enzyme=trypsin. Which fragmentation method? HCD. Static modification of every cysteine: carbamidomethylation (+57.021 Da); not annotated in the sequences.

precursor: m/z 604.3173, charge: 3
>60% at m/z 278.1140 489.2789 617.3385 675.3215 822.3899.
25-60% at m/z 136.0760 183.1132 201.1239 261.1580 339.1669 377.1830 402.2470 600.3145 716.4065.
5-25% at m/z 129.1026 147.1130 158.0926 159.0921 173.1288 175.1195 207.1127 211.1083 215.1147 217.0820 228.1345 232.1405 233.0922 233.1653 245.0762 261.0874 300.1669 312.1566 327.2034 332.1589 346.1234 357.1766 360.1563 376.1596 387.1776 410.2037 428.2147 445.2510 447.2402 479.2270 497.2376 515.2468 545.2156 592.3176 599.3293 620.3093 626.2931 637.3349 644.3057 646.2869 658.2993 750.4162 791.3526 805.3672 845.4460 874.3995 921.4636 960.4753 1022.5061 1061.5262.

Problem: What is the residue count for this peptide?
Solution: 16 amino acid residues.

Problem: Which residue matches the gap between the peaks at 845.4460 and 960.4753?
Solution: The residue matching the gap of 115.0293 is aspartate (D), residue mass 115.0269.

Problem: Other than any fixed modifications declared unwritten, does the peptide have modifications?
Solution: Modifications to report: none.

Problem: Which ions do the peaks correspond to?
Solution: y(5) = 489.2789; y(6) = 617.3385; b(2) = 278.1140; imm. Y = 136.0760; b(3) = 377.1830; y(4) = 402.2470; y(6)-NH3 = 600.3145; y(7) = 716.4065; int. TD = 217.0820; y(10) = 1061.5262; y(9) = 960.4753; y(2) = 232.1405; b(5) = 637.3349; int. TDE = 346.1234; y(6)-H2O++ = 300.1669; y(8) = 845.4460; int. DE = 245.0762; y(6)-H2O = 599.3293; y(1) = 175.1195; int. VQ = 228.1345; int. NVL = 327.2034; b(3)-NH3 = 360.1563; y(2)-NH3 = 215.1147; b(6) = 750.4162; y(1)-NH3 = 158.0926; b(2)-NH3 = 261.0874; b(5)-NH3 = 620.3093

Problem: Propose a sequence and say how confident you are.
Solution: YNVLFITDEVQSGLGR
Posterior probability: 0.99
Lower-ranked matches: none close
Likely interfering peptide: EVQASFETVFGGNWNK [z=3] - y(1) = 147.1130; y(2) = 261.1580; b(3) = 357.1766; b(4) = 428.2147; b(5) = 515.2468; y(6) = 675.3215; y(7) = 822.3899; y(8) = 921.4636; y(9) = 1022.5061